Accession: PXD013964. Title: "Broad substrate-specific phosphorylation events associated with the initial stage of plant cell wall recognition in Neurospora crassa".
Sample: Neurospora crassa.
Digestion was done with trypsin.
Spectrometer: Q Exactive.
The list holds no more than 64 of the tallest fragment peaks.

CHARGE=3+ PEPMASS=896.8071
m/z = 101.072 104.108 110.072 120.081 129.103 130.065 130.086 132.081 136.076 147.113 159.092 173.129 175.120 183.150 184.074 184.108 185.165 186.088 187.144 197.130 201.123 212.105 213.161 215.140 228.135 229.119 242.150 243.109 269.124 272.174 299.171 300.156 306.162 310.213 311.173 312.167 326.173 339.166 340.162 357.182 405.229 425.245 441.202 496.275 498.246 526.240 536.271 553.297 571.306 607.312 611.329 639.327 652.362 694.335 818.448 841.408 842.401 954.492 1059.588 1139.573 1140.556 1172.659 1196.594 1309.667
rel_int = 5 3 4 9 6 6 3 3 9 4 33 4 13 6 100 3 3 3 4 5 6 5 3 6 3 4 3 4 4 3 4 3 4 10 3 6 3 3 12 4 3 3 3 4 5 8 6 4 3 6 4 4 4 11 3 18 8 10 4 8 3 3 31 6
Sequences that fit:
1) ITIVEAGVAPGGGAWLGGQLFSAMVMR, strong, 90%
Formula: C121H194N32O33S2; Theoretical neutral mass: 2687.3927 Da; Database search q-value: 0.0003; From protein: Thiamine thiazole synthase (NCU06110, Q1K6I4); Protein positions: 107-133; Protein's organism: Neurospora crassa; Order not shown by the fragments: I1-T2, I3-W15, G18-Q19
Assignments: Imm-Q = 101.072, Imm-F = 120.081, Imm-W = 159.092, y1 = 175.120, internal-GGA = 186.088, a2 = 187.144, b2-H2O = 197.130, internal-PGG = 212.105, b2 = 215.140, internal-AGV = 228.135, internal-GGQ = 243.109, internal-PGGG = 269.124, internal-GQL = 299.171, internal-VEA = 300.156, y2 = 306.162, b3-H2O = 310.213, internal-PGGGA = 340.162, y3 = 405.229, internal-PGGGAW = 526.240, y4 = 536.271, y5 = 607.312, y6 = 694.335, y7 = 841.408, y8 = 954.492, y10 = 1139.573, y11 = 1196.594, y12 = 1309.667